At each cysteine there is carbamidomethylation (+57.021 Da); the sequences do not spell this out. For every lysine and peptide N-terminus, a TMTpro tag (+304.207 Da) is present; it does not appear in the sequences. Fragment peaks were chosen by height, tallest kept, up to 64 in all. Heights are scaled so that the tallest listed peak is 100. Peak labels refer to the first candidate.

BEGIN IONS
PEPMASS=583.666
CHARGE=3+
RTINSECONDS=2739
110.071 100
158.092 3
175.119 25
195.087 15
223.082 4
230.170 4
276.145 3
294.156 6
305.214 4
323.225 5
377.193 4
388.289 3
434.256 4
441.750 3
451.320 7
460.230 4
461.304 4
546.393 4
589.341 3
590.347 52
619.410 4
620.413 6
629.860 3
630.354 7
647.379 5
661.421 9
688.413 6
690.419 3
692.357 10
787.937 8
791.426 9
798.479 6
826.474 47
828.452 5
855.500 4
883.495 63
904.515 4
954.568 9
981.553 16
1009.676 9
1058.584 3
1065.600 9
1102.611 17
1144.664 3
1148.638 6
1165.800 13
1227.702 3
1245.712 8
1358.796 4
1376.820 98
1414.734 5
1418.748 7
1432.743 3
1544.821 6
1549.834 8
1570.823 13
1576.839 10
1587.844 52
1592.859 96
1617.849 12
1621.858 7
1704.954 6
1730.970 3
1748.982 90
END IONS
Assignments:
175.119 y1 +R
692.357 y6
791.426 y7 +V
904.515 y8 +L
1102.611 y10 +PT
629.860 y11++ +R
647.379 b3 +GER
1144.664 b8
1245.712 b9 +T
1358.796 b10 +L
787.937 b12++ +TD
158.092 y1-NH3
630.354 b3-NH3
828.452 b5-NH3
1227.702 b9-H2O
1748.982 precursor
305.214 tag ion
Shortlist:
  GERPTLVSTLTDR (confidence 0.90)
Theoretical neutral mass: 1747.9753 Da
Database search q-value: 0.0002
Species: Rattus norvegicus
Order not fixed by the main ion series: G1-E2, P4-T5, T11-D12

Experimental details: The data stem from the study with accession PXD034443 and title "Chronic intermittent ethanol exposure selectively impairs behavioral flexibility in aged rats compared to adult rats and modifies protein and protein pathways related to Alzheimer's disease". Sample from Rattus norvegicus. Recorded for this sample: material: hippocampus; time: young adult (8 weeks old at start); tmt mix: ethanol gavage and water gavage rats; fraction: 23. Peptides were produced with trypsin as the protease. MS instrument: Q Exactive HF.